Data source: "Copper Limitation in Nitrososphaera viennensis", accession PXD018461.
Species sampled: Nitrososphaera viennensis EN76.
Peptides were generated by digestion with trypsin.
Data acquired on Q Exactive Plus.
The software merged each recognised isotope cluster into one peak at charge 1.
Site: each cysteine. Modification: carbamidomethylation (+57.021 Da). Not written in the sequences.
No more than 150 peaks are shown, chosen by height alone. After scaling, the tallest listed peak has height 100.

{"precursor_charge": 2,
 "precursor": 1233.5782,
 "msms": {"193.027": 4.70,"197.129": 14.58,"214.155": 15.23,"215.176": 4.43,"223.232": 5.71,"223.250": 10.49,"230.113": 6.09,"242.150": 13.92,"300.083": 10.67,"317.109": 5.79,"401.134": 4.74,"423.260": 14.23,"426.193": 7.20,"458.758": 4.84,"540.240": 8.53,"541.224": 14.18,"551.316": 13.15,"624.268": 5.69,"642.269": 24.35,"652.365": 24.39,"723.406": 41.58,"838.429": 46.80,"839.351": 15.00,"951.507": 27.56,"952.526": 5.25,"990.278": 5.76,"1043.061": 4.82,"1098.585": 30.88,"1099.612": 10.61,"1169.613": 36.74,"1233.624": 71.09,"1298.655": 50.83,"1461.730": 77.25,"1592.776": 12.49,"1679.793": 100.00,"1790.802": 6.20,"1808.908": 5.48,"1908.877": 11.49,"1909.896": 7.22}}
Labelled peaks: 214.16 is a2 | 230.11 is int TQ | 242.15 is b2 | 317.11 is int SND | 423.26 is y3 | 426.19 is b4-NH3 | 540.24 is b5-H2O | 541.22 is b5-NH3 | 551.32 is y4 | 642.27 is b6-NH3 | 652.37 is y5 | 723.41 is y6 | 838.43 is y7 | 951.51 is y8 | 1098.59 is y9 | 1169.61 is y10 | 1298.66 is y11 | 1461.73 is y12 | 1592.78 is y13 | 1679.79 is y14 | 1790.80 is y15-NH3 | 1908.88 is y16 | 1909.90 is y16 isotope
Leading candidate: QLSNDTQSMYEAFIDATQLYK (confidence 99%)
Formula: C108H164N26O38S
Calculated mass: 2465.1421 Da
Mass error: -0.1 ppm
Explained intensity: 76%
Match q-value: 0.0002
Protein: Zinc-ribbon domain-containing protein (NVIE_022600, A0A060HTV1)
Residues: 17-37
Order taken from the database: Q1-L2, S3-D5, T6-Q7, L19-K21